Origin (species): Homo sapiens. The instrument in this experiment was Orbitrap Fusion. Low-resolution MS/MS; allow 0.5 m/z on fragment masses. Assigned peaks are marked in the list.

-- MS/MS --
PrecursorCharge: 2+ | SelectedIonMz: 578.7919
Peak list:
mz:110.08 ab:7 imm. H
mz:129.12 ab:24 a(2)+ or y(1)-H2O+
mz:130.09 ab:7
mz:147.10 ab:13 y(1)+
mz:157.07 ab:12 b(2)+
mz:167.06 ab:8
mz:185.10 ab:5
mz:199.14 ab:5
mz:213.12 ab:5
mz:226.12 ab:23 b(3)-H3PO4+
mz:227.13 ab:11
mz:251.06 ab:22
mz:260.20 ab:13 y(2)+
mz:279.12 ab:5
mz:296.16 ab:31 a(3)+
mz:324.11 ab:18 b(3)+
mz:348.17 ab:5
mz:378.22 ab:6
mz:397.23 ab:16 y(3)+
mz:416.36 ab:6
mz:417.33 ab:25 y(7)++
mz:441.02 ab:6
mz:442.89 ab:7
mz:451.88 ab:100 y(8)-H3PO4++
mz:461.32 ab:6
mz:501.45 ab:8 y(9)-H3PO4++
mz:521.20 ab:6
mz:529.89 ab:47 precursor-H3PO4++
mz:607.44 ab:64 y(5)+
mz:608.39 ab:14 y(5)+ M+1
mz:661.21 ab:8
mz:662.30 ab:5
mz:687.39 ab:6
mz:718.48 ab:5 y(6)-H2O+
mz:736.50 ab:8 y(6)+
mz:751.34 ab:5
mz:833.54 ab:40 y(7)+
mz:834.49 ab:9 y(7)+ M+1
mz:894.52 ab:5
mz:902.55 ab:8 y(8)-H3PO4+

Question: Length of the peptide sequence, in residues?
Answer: Peptide length = 10 residues.

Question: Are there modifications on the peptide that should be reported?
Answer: Yes. The peptide carries the following: phosphorylation on S3.

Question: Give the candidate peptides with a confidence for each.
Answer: GVS[Phospho]PEPIHLK (99%)

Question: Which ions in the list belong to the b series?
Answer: b2 and b3.

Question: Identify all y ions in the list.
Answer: y1, y2, y3, y5, y6 and y7.

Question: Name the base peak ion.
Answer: m/z 451.88, ion y(8)-H3PO4++, the last 8 residues (SPEPIHLK), charge 2+ after loss of phosphoric acid.

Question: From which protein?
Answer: Dynamin-1-like protein (DNM1L, O00429), residues 124 to 133.